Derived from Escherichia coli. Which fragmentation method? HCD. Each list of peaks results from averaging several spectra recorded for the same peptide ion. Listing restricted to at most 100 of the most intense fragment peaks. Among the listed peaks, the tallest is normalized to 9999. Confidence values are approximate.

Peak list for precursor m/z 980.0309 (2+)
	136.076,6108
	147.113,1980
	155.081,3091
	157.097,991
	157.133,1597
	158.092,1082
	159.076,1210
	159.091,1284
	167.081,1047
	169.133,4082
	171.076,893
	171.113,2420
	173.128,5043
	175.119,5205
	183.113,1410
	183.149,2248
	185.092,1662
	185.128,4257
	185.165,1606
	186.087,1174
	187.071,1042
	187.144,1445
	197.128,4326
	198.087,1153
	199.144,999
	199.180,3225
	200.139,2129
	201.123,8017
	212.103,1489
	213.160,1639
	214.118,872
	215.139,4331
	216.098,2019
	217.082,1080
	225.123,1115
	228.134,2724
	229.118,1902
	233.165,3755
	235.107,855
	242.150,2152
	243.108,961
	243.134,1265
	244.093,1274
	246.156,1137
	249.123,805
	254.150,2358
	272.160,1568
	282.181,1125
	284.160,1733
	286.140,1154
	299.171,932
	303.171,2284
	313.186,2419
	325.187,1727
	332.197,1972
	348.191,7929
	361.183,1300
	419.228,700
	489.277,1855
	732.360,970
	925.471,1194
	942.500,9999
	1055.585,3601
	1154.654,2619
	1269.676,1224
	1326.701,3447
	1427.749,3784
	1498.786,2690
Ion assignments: 158.092 is y1-NH3+, 173.128 is a2+, 175.119 is y1+, 183.113 is b2-H2O+, 201.123 is b2+, 325.187 is int. PLN, 332.197 is int. FLA, 348.191 is b3+, 361.183 is y3+, 489.277 is y4+, 732.360 is y6+, 925.471 is y8-NH3+, 942.500 is y8+, 1055.585 is y9+, 1154.654 is y10+, 1269.676 is y11+, 1326.701 is y12+, 1427.749 is y13+, 1498.786 is y14+
Candidates, best first:
1. SLFLATGDVLPLNEKGER (prob. 99%)
Chemical formula: C87H143N23O28
Calculated mass: 1958.0473 Da
Matched intensity: 41%
Bonds covered: 13 of 17
From protein: Uncharacterized protein YahJ (yahJ, P77554)
Position in protein: 398-415
Organism: Escherichia coli